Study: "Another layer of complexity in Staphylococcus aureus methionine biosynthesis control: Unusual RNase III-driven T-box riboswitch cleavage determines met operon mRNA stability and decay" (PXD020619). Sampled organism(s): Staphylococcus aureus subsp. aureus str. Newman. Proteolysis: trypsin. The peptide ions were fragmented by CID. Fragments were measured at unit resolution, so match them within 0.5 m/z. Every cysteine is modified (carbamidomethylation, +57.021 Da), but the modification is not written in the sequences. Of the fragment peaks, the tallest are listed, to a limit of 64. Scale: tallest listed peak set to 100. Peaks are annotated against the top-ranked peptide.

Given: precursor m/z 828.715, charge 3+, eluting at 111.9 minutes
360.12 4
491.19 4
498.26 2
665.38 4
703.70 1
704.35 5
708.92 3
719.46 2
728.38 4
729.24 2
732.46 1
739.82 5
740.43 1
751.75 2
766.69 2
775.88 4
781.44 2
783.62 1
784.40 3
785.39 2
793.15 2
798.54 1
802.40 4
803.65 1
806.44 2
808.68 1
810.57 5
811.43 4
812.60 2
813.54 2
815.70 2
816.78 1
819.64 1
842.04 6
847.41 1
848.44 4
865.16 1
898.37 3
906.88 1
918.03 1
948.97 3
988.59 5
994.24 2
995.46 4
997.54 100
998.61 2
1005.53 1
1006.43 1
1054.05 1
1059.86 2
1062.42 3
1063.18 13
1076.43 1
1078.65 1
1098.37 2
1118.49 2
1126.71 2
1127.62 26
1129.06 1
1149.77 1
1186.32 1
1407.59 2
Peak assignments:
| m/z | ion |
|---|---|
| 848.44 | y7 |
| 995.46 | y8 +F |
| 498.26 | y8^2 |
| 1407.59 | y12 |
| 704.35 | y12^2 |
| 739.82 | y13^2 +A |
| 842.04 | y15^2 +GF |
| 898.37 | y16^2 +L |
| 948.97 | y17^2 +T |
| 997.54 | y18^2 +P |
| 665.38 | y18^3 |
| 1063.18 | y19^2 +M |
| 1127.62 | y20^2 +E |
| 360.12 | b3 +TEE |
| 491.19 | b4 +M |
| 802.40 | b7 +PTL |
| 1118.49 | y20-18^2 |
| 784.40 | b7-18 |
| 785.39 | b7-18 M+1 |
Candidate: TEEMPTLGFAPDAEFPCIHGEK(+8.01) (confident, 99%)
Cleavages seen: 10 of 21
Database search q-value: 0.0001
Protein's organism: Staphylococcus aureus
Precursor neutral mass: 2483.123 Da